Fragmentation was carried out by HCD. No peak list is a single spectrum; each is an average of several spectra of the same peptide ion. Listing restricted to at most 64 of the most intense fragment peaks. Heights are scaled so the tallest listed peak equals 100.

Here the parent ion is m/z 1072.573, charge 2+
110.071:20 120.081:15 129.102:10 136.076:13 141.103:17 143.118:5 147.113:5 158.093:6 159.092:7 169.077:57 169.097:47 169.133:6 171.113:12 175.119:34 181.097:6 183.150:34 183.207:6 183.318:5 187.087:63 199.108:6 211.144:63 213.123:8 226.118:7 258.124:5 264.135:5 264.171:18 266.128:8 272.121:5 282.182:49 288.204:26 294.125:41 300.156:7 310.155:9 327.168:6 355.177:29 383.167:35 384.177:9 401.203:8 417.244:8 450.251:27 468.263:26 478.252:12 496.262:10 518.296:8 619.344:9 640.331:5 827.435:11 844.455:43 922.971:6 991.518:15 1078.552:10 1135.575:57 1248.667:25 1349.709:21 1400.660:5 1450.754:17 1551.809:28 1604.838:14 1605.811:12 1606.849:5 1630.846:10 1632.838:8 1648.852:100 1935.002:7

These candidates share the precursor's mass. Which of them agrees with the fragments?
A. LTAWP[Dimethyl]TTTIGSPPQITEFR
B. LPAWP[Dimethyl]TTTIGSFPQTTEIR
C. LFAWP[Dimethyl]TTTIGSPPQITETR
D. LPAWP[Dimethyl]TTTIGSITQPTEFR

B fits best.

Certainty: 0.99
Fragment assignments: 120.08 is imm(F), 141.10 is int PA-CO, 143.12 is int IG-CO, 158.09 is y1-NH3, 159.09 is imm(W), 169.10 is int PA, 171.11 is int IG, 175.12 is y1, 183.15 is a2, 211.14 is b2, 226.12 is int PQ, 258.12 is int AW, 264.17 is b3-H2O, 282.18 is b3, 288.20 is y2, 327.17 is int PQT, 355.18 is int PAW, 417.24 is y3, 450.25 is b4-H2O, 468.26 is b4, 518.30 is y4, 619.34 is y5, 827.44 is y7-NH3, 844.46 is y7, 991.52 is y8, 1078.55 is y9, 1135.58 is y10, 1248.67 is y11, 1349.71 is y12, 1450.75 is y13, 1551.81 is y14